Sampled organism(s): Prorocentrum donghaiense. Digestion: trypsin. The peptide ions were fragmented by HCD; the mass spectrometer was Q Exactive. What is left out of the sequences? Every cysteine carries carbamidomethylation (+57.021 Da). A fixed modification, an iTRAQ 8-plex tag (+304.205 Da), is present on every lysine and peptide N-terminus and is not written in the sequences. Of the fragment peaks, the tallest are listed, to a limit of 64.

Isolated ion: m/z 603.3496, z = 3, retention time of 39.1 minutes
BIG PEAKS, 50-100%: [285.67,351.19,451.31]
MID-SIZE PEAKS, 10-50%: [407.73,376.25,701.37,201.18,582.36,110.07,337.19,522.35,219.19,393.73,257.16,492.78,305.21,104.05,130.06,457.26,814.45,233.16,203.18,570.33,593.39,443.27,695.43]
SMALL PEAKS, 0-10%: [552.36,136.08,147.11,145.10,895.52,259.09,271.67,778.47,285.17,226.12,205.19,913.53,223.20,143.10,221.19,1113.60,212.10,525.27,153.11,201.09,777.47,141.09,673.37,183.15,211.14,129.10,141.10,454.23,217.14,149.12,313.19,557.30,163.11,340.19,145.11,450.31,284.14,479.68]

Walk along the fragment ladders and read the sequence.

Precursor m/z 603.3496, charge 3+, neutral mass 1807.027 Da.

Start at 19.018 (water plus a proton) and follow the y series from the C-terminus:
y1 451.31: +432.29 = K(+304.21)
y2 582.36: +131.05 = M
y3 695.43: +113.07 = L/I
y5 895.52: +200.09 = perhaps A + E (order unknown)
The gap from the last y ion to the whole peptide (MH+) is 912.51, which corresponds to an unread stretch

b-ion ladder, read starting at the N-terminus, from a single proton (1.007):
b1 376.25: +375.24 = A with the terminal +304.21
b3 570.33: +194.08 = perhaps G + H (order unknown)
b4 701.37: +131.04 = M
b5 814.45: +113.08 = L/I
b6 913.53: +99.08 = V
b8 1113.60: +200.07 = perhaps A + E (order unknown)
Difference between MH+ less water and the last b ion: 676.42 = an unread stretch

So far the sequence reads A(194.08 Da)MLV(200.07 Da)LMK, with masses in place of the unread parts. Read L as L or I.

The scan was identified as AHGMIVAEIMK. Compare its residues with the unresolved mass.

194.08 = HG (calculated 194.080)
200.07 = AE (calculated 200.080)
The whole peptide comes to 1807.031 Da, against 1807.027 measured.

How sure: confident
Peaks accounted for: 104.05 M immonium, 110.07 H immonium, 201.09 int AE, 257.16 b2(2+), 285.67 b3(2+), 305.21 tag ion, 351.19 b4(2+), 376.25 b1, 407.73 b5(2+), 451.31 y1, 457.26 b6(2+), 492.78 b7(2+), 557.30 b8(2+), 570.33 b3, 582.36 y2, 673.37 a4, 695.43 y3, 701.37 b4, 814.45 b5, 895.52 y5, 913.53 b6, 1113.60 b8